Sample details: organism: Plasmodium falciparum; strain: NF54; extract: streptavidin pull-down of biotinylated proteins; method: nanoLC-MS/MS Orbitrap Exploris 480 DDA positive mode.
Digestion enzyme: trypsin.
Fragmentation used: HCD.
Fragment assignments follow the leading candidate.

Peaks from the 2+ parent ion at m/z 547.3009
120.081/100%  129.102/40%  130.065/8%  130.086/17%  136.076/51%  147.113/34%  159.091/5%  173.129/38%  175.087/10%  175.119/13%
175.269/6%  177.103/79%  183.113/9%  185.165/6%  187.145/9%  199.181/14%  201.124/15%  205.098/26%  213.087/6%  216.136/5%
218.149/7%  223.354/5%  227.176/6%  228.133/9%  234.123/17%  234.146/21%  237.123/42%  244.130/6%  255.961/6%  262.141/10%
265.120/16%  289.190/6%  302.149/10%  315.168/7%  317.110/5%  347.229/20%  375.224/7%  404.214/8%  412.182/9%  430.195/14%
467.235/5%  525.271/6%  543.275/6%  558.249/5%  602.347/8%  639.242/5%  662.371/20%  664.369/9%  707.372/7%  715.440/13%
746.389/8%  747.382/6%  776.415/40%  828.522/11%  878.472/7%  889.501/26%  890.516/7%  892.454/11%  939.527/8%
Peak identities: y1 +K (147.11) | y2 +S (234.15) | y3 +I (347.23) | y6 +DSI (662.37) | y7 +N (776.42) | y8 +L (889.50) | b2 +GF (205.10) | y1-H2O (129.10) | y1-NH3 (130.09) | y2-H2O (216.14) | a2 (177.10) | SI-CO internal (173.13) | SI-H2O internal (183.11) | II-CO internal (199.18) | SI internal (201.12) | II internal (227.18) | LN internal (228.13) | NDS internal (317.11) | LNDS internal (430.20) | imm. F (120.08)
Possible identities:
- GFLNDSIISK (very strong, 99%)
Modifications: none; Molecular formula: C49H80N12O16; Calculated monoisotopic mass: 1092.5815 Da; Precursor error: +5.2 ppm; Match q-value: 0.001; Neutral mass: 1092.587 Da; Residues whose order the peaks leave open: G1-F2, D5-I7